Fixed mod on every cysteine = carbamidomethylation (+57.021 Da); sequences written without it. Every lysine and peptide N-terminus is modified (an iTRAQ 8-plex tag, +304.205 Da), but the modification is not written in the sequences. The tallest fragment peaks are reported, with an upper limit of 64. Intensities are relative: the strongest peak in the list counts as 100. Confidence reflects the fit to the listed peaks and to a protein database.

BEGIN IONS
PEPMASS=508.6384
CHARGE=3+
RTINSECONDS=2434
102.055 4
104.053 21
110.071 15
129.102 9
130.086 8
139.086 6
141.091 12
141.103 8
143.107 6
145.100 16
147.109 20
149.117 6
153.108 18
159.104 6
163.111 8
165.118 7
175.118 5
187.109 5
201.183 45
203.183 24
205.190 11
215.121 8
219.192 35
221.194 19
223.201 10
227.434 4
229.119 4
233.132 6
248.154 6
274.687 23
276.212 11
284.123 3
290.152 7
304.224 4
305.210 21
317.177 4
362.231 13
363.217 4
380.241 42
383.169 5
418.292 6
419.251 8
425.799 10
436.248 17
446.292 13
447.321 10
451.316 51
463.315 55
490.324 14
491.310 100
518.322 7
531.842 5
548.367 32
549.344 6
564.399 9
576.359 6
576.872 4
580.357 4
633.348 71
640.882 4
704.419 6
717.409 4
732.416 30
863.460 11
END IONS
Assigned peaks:
y1	451.316
y2	548.367
y2^2	274.687
b1	362.231
b2	419.251
b3	518.322
b4	633.348
b5	732.416
b6	863.460
a3	490.324
a5	704.419
Imm-M	104.053
tag ion	305.210
Top candidate: GGVDVMLPK [0.99]
Modifications: only the fixed ones; Precursor error: -4.5 ppm; Intensity explained: 32%; Protein's organism: Capra hircus; Residues the ladder does not order: none

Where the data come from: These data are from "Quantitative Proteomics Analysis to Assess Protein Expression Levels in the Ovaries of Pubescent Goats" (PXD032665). In terms of species, the sample is from Capra hircus. Sample conditions: strain: Anhui white goat; material: ovary; itraq mix: prepubertal and pubertal ovaries. Enzymatic digestion was performed using trypsin. MS/MS acquired on Q Exactive HF.